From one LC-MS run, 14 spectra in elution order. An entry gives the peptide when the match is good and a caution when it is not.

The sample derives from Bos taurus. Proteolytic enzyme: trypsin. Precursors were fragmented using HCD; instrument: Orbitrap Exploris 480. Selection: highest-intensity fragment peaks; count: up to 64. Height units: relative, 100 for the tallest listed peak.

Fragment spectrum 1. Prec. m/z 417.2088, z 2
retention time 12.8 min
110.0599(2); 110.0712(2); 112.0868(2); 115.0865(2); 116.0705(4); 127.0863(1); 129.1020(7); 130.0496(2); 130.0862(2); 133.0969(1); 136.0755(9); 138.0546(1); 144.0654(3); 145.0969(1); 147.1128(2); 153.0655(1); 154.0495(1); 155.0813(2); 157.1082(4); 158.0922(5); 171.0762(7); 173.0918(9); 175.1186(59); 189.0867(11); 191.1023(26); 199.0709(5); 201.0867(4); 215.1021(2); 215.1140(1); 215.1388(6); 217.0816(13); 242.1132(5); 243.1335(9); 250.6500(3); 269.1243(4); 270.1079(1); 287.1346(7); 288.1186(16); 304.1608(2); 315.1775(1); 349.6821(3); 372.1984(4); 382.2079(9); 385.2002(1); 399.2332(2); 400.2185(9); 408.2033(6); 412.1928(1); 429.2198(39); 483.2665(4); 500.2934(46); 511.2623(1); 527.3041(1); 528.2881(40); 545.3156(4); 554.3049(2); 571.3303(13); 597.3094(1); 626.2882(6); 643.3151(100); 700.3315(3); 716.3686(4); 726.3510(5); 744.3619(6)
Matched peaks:
191.1023: y2+ +TA
315.1775: b3+ +RGT
372.1984: b4+ +G
429.2198: b5+ +G
215.1140: b5++
528.2881: b6+ +V
643.3151: b7+ +D
744.3619: b8+ +T
173.0918: y2-H2O+
288.1186: y3-H2O+
412.1928: b5-NH3+
511.2623: b6-NH3+
626.2882: b7-NH3+
726.3510: b8-H2O+
500.2934: a6+
716.3686: a8+
408.2033: p-H2O++
189.0867: internal DT-CO
199.0709: internal DT-H2O
215.1021: internal VD
217.0816: internal DT
112.0868: immonium R-NH3
Rank 1: RGTGGVDTA
Estimated confidence: 99%
Formula: C32H56N12O14 | Cleavages seen: 6 of 8 | Neutral mass: 832.403 Da | Termini: one end was not made by the enzyme

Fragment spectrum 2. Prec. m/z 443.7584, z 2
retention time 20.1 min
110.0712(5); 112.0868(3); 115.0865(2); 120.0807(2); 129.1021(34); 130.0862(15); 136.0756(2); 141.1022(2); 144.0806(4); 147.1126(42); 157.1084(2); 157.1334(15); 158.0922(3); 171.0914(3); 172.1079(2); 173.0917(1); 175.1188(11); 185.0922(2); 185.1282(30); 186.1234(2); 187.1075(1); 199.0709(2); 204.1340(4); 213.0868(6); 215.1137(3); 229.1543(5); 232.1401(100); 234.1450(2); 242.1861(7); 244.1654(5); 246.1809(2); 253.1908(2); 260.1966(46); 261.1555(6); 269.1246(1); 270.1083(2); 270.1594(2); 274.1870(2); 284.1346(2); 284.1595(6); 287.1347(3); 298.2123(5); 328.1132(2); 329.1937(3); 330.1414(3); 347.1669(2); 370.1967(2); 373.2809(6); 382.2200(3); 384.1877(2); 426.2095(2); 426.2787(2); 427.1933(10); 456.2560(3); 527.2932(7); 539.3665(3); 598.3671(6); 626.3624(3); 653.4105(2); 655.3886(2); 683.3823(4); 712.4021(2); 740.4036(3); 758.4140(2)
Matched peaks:
147.1126: y1+ +K
204.1340: y2+ +G
261.1555: y3+ +G
456.2560: b4+
527.2932: b5+ +A
626.3624: b6+ +V
683.3823: b7+ +G
740.4036: b8+ +G
129.1021: y1-H2O+
130.0862: y1-NH3+
186.1234: y2-H2O+
187.1075: y2-NH3+
712.4021: y8-H2O+
598.3671: a6+
655.3886: a7+
112.0868: immonium R-NH3
Rank 1: RGIEAVGGK
Estimated confidence: 99%
Formula: C37H67N13O12 | Cleavages seen: 5 of 8 | Neutral mass: 885.502 Da | Termini: one end was not made by the enzyme

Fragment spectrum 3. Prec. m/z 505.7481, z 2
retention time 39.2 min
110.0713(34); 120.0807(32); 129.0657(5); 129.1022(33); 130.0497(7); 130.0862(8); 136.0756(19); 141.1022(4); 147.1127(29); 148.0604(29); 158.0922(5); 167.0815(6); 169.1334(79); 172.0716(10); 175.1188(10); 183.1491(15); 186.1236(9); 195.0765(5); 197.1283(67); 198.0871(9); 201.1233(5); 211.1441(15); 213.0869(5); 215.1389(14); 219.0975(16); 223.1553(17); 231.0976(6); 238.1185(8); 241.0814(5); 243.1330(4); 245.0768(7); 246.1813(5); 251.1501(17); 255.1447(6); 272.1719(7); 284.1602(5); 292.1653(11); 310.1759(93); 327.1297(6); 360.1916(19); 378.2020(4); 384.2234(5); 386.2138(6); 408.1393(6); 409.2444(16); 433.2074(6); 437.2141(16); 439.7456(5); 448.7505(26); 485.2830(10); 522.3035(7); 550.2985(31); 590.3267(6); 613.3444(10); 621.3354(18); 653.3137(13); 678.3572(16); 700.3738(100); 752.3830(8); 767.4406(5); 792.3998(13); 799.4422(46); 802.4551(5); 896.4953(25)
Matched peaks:
148.0604: y1+ +E
219.0975: y2+ +A
251.1501: b2+ +HI
437.2141: b4+ +AD
550.2985: b5+ +L
621.3354: b6+ +A
678.3572: b7+ +G
792.3998: b8+ +N
130.0497: y1-H2O+
223.1553: a2+
522.3035: a5+
110.0713: immonium H
Rank 1: HIADLAGNAE
Estimated confidence: 99%
Formula: C42H67N13O16 | Cleavages seen: 7 of 9 | Neutral mass: 1009.482 Da | Termini: one end was not made by the enzyme

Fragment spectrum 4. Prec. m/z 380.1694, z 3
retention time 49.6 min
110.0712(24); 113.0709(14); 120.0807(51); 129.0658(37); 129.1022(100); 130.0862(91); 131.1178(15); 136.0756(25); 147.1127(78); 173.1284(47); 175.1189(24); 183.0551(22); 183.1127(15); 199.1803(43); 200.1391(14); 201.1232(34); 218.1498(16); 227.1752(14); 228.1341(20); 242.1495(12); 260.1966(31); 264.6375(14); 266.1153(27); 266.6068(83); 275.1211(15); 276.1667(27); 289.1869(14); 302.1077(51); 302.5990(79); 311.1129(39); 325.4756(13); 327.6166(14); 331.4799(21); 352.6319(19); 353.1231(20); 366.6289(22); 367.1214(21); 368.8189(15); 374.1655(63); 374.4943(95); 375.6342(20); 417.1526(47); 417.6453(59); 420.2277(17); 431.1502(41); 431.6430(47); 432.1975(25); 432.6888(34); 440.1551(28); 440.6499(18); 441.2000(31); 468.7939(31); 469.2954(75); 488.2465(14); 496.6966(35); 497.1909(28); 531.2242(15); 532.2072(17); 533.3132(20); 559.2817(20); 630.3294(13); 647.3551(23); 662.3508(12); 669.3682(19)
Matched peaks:
147.1127: y1+ +K
260.1966: y2+ +L
441.2000: y7++
129.1022: y1-H2O+
130.0862: y1-NH3+
327.6166: y5-NH3++
432.1975: y7-H2O++
432.6888: y7-NH3++
374.1655: p-H2O+++
374.4943: p-NH3+++
Rank 1: EQPLDEELK with a calcium ion in place of two protons (+37.947 Da); the site is not settled
Estimated confidence: 30%
Next best: another sequence or form [70%]
Neutral mass: 1137.486 Da

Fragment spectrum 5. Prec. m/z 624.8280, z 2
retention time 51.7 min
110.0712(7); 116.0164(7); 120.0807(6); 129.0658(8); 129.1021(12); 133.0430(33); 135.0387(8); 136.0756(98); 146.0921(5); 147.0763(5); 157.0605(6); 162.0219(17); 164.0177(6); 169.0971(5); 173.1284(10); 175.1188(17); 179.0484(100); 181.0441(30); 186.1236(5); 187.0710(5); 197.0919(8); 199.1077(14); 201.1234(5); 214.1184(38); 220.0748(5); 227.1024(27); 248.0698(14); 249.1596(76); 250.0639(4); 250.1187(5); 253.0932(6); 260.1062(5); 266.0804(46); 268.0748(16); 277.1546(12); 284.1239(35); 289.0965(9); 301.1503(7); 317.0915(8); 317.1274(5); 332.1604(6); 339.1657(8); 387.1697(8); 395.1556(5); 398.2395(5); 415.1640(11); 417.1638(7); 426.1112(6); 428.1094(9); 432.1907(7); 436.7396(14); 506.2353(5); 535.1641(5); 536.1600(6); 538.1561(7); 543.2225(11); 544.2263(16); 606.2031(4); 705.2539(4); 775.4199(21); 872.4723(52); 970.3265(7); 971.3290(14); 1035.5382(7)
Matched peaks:
775.4199: y7+
872.4723: y8+ +P
436.7396: y8++
1035.5382: y9+ +Y
214.1184: b2+ +VN
129.1021: y1-H2O+
197.0919: b2-NH3+
186.1236: a2+
136.0756: immonium Y
Rank 1: VNYPPTITESK
Estimated confidence: 65%
Next best: another sequence or form [35%]
Neutral mass: 1247.641 Da

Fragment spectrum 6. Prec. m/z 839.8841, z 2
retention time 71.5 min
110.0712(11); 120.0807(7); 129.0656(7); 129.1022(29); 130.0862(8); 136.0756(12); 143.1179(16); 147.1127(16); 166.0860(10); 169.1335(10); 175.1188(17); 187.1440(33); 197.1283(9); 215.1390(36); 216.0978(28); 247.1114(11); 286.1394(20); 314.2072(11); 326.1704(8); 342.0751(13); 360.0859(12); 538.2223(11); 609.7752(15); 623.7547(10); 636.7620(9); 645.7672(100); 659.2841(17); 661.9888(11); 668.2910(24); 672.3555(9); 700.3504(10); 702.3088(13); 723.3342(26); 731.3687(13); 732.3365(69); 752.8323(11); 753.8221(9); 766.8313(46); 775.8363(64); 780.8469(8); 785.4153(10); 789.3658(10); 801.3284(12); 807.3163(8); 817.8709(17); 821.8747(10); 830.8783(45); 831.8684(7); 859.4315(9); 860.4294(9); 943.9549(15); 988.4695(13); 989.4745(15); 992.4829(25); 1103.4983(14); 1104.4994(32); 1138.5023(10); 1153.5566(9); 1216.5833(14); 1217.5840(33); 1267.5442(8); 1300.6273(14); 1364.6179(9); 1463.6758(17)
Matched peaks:
147.1127: y1+ +K
672.3555: y6+
1267.5442: y12+
1463.6758: y14+ +PV
732.3365: y14++
789.3658: y15++ +N
216.0978: b2+ +TN
129.1022: y1-H2O+
130.0862: y1-NH3+
723.3342: y14-H2O++
780.8469: y15-NH3++
830.8783: p-H2O++
Rank 1: TNPVEGLSGNPADLEK with a calcium ion in place of two protons (+37.947 Da); the site is not settled
Estimated confidence: 40%
Next best: another sequence or form [60%]
Neutral mass: 1677.754 Da

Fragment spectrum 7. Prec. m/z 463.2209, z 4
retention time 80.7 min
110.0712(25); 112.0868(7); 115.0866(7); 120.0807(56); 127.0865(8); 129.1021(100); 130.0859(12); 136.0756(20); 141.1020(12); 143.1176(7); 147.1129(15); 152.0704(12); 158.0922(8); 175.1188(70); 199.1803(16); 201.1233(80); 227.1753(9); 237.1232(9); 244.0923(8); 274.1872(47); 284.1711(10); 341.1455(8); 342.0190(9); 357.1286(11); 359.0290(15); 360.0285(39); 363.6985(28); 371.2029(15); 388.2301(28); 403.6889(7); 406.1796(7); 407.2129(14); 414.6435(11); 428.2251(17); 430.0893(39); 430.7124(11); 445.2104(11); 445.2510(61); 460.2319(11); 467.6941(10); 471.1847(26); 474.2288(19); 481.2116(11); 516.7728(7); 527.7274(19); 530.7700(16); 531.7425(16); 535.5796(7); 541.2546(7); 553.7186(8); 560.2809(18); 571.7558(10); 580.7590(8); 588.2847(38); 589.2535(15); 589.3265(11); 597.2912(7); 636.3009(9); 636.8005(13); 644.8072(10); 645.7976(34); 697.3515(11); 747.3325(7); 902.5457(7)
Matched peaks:
175.1188: y1+ +R
274.1872: y2+ +V
388.2301: y3+ +N
445.2510: y4+ +G
560.2809: y5+ +D
414.6435: y7++ +D(ca)D
471.1847: y8++ +L
527.7274: y9++ +L
747.3325: y13++
541.2546: y14+++ +K
697.3515: b6+
588.2847: b10++
645.7976: b11++ +D
158.0922: y1-NH3+
371.2029: y3-NH3+
428.2251: y4-NH3+
201.1233: a2+
199.1803: internal LL-CO
227.1753: internal LL
244.0923: internal EN
341.1455: internal PEN
112.0868: immonium R-NH3
Rank 1: DLKPENVLLDDDGNVR, carrying a calcium ion in place of two protons (+37.947 Da) at an undetermined site
Estimated confidence: 90%
Neutral mass: 1848.854 Da

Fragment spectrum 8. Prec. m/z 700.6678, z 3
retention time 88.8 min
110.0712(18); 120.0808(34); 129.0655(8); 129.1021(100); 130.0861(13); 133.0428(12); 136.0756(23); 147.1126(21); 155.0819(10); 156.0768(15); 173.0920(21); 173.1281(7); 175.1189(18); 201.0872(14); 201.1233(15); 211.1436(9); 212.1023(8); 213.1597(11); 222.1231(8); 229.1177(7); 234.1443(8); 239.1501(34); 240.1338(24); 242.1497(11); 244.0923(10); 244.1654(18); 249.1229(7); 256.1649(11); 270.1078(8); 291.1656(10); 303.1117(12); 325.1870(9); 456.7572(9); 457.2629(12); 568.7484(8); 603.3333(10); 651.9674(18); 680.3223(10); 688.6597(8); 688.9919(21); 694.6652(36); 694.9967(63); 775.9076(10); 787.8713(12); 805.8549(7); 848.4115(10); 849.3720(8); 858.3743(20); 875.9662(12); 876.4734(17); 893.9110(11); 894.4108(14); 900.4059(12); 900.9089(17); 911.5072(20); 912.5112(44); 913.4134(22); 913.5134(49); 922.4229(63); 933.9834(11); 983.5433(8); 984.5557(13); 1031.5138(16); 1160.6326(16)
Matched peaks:
147.1126: y1+ +K
234.1443: y2+ +S
291.1656: y3+ +G
848.4115: y9+
787.8713: y15++
893.9110: y17++ +PD
922.4229: y18++ +G
129.1021: y1-H2O+
130.0861: y1-NH3+
913.4134: y18-H2O++
239.1501: b2-H2O+
240.1338: b2-NH3+
120.0808: b2-H2O++
568.7484: b10-NH3++
694.6652: p-H2O+++
694.9967: p-NH3+++
270.1078: internal GPD
894.4108: y17++ M+1
Rank 1: QKGPDFLVTEVENGGSLGSK, carrying a calcium ion in place of two protons (+37.947 Da) at an undetermined site
Estimated confidence: 40%
Next best: another sequence or form [60%]
Neutral mass: 2098.982 Da

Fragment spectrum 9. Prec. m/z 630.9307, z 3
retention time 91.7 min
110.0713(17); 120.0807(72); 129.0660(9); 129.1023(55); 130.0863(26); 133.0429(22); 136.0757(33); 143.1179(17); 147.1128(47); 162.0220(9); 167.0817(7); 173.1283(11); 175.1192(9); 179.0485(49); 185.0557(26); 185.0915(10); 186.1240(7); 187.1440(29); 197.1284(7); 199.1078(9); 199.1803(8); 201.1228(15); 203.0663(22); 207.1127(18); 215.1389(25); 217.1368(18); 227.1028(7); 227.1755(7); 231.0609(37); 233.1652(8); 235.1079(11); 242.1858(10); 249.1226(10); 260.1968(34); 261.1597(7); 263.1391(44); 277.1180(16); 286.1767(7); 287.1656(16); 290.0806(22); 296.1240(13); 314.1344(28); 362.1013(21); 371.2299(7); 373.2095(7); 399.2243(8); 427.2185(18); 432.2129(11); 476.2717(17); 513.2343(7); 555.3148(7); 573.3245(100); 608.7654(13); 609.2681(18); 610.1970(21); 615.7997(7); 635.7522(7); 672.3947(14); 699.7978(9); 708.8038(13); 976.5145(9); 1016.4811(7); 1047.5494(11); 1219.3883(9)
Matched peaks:
147.1128: y1+ +K
260.1968: y2+ +L
476.2717: y4+ +SE
573.3245: y5+ +P
287.1656: y5++
672.3947: y6+ +V
708.8038: y12++
231.0609: b2+ +DD
362.1013: b3+ +M
129.1023: y1-H2O+
130.0863: y1-NH3+
242.1858: y2-H2O+
371.2299: y3-H2O+
555.3148: y5-H2O+
699.7978: y12-H2O++
203.0663: a2+
296.1240: internal PSE-H2O
314.1344: internal PSE
427.2185: internal PSEL
120.0807: immonium F
133.0429: immonium C(cam)
Rank 1: DDMIFEDC(cam)GNVPSELK, carrying a sodium ion in place of a proton (+21.982 Da) at an undetermined site
Estimated confidence: 90%
Neutral mass: 1889.770 Da

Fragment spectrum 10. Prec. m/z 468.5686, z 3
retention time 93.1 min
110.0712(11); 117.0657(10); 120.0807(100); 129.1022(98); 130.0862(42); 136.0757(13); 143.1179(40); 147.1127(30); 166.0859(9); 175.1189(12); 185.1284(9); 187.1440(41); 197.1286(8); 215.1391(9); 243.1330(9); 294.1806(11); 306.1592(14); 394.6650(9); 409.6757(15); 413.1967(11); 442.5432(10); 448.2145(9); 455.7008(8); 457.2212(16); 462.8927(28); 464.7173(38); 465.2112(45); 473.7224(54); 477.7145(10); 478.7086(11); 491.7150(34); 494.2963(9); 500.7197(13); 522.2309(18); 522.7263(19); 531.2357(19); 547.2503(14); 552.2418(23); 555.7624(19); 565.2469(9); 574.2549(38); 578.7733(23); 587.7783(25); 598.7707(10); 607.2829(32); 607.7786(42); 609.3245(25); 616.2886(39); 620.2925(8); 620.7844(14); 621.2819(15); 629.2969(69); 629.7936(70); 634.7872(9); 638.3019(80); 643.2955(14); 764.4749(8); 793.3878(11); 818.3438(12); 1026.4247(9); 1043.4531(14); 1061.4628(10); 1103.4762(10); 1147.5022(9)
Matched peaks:
147.1127: y1+ +K
294.1806: y2+ +F
574.2549: y4+ +IE(ca)
473.7224: y7++ +MLQ
1061.4628: y8+ +D
531.2357: y8++
587.7783: y9++ +I
638.3019: y10++ +T
555.7624: b9++
629.2969: b10++ +F
129.1022: y1-H2O+
130.0862: y1-NH3+
464.7173: y7-H2O++
465.2112: y7-NH3++
1043.4531: y8-H2O+
522.2309: y8-H2O++
522.7263: y8-NH3++
578.7733: y9-H2O++
629.7936: y10-NH3++
547.2503: b9-NH3++
620.2925: b10-H2O++
620.7844: b10-NH3++
462.8927: p-NH3+++
187.1440: internal TI-CO
197.1286: internal TI-H2O
215.1391: internal TI
120.0807: immonium F
621.2819: b10-NH3++ M+1
Rank 1: KTIDMLQIEFK plus a calcium ion in place of two protons (+37.947 Da), site not determined
Estimated confidence: 90%
Neutral mass: 1402.684 Da

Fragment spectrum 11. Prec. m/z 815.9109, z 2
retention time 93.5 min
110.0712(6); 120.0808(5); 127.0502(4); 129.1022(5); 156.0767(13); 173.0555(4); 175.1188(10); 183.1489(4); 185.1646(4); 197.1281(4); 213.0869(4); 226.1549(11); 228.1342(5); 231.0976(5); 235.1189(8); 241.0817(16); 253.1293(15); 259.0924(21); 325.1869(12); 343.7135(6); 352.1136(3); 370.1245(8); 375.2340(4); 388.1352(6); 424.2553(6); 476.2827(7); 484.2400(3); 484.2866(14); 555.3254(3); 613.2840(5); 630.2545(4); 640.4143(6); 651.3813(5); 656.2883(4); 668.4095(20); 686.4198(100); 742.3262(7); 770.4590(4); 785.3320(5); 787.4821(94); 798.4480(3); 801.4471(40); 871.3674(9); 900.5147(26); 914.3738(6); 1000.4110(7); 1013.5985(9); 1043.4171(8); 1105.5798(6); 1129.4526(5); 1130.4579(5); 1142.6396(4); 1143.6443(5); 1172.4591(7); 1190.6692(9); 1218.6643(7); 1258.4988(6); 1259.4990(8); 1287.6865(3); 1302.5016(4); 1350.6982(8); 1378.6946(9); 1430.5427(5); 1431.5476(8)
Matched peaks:
156.0767: y1+ +H
253.1293: y2+ +P
1105.5798: b9+
1218.6643: b10+ +I
1378.6946: b11+ +C(cam)
235.1189: y2-H2O+
1190.6692: a10+
1350.6982: a11+
110.0712: immonium H
120.0808: immonium F
Rank 1: RFIQENIFGIC(cam)PH
Estimated confidence: 65%
Next best: another sequence or form [35%]
Neutral mass: 1629.807 Da

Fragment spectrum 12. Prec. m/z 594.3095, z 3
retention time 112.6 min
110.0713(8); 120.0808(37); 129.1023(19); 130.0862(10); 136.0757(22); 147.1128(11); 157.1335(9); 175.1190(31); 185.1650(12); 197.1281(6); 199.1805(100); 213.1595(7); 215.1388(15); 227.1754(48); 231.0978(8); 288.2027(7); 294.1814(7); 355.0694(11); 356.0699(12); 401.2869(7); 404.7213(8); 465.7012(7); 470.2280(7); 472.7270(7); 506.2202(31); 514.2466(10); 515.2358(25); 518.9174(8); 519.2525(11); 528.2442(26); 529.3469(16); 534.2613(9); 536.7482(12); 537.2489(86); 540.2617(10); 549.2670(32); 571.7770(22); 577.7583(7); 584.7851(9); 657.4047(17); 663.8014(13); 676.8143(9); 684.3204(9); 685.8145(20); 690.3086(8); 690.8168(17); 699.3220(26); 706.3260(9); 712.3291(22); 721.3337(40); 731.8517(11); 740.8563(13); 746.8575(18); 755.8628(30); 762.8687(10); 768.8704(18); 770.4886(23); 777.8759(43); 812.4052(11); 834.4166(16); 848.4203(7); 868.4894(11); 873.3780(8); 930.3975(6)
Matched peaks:
175.1190: y1+ +R
288.2027: y2+ +L
401.2869: y3+ +I
529.3469: y4+ +Q
657.4047: y5+ +Q
770.4886: y6+ +L
549.2670: y9++ +SSD(ca)
685.8145: y12++ +GTD
721.3337: y13++ +A
777.8759: y14++ +I
518.9174: y14+++
834.4166: y15++ +L
227.1754: b2+ +LL
540.2617: y9-H2O++
676.8143: y12-H2O++
712.3291: y13-H2O++
768.8704: y14-H2O++
199.1805: a2+
519.2525: y14+++ M+1
Rank 1: LLIAGTDSSDLQQILR + a calcium ion in place of two protons (+37.947 Da) (site open)
Estimated confidence: 90%
Neutral mass: 1779.907 Da

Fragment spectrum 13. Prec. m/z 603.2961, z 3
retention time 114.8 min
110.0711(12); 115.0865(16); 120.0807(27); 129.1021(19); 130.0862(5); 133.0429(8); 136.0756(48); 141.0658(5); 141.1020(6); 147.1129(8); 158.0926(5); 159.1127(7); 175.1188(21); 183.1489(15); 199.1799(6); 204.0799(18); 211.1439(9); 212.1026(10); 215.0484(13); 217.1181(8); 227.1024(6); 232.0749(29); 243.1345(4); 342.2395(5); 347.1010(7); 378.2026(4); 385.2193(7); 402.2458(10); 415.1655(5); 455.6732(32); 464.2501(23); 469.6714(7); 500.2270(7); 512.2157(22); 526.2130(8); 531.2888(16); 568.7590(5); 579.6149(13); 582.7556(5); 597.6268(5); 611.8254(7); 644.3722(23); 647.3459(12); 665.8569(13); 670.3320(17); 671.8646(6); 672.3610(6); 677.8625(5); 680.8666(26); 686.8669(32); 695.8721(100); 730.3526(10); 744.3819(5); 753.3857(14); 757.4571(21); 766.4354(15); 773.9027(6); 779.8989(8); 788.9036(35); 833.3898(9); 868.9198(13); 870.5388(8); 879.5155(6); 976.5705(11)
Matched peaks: no assignments
Rank 1: no confident match
Neutral mass: 1806.866 Da

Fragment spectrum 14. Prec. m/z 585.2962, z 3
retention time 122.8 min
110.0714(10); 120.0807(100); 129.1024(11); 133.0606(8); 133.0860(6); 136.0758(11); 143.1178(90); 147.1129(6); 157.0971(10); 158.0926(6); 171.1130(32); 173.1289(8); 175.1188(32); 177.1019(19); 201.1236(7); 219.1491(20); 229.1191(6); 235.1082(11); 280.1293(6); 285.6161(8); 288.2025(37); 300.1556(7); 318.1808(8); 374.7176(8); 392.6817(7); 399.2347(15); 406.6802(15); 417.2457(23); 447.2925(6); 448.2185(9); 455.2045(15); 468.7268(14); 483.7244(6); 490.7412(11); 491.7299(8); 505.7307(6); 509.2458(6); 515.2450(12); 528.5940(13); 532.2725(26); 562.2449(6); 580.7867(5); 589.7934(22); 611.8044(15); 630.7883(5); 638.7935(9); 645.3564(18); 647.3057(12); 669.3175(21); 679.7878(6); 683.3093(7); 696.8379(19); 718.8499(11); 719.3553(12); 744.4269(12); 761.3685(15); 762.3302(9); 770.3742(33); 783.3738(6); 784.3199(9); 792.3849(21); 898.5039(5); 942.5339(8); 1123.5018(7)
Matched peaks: no assignments
Rank 1: no peptide assigned
Neutral mass: 1752.867 Da